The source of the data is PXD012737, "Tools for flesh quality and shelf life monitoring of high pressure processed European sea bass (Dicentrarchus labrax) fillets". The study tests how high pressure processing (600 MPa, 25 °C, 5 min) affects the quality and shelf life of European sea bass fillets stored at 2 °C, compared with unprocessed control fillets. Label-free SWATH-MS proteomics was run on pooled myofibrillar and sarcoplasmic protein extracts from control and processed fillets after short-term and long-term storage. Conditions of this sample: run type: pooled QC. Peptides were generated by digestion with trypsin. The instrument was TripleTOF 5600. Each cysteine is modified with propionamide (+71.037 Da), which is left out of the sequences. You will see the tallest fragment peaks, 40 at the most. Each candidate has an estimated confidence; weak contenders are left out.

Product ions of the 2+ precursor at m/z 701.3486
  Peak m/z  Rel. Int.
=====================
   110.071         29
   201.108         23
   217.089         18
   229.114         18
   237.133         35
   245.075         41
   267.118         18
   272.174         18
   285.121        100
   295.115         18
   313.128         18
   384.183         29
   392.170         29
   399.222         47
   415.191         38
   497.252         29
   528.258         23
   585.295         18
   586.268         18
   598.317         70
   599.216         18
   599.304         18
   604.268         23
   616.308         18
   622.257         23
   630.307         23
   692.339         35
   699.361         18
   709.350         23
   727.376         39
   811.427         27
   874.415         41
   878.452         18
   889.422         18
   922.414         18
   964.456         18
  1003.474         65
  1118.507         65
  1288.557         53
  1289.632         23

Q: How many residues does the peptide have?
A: The peptide has 12 residues.

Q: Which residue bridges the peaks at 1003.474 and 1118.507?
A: Gap: 115.033 | Match: aspartate (D) | Residue mass: 115.027

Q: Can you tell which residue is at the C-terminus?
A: Glutamate, written E.

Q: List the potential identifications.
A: IGIDEFETLVHE (confidence 99%)

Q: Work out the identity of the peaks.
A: [(285.121, "y2"), (384.183, "y3"), (598.317, "y5"), (727.376, "y6"), (874.415, "y7"), (1003.474, "y8"), (1118.507, "y9"), (616.308, "y10^2"), (399.222, "b4"), (528.258, "b5"), (709.350, "y6-H2O"), (692.339, "precursor-H2O^2"), (237.133, "internal-VH"), (245.075, "internal-DE"), (110.071, "Imm-H")]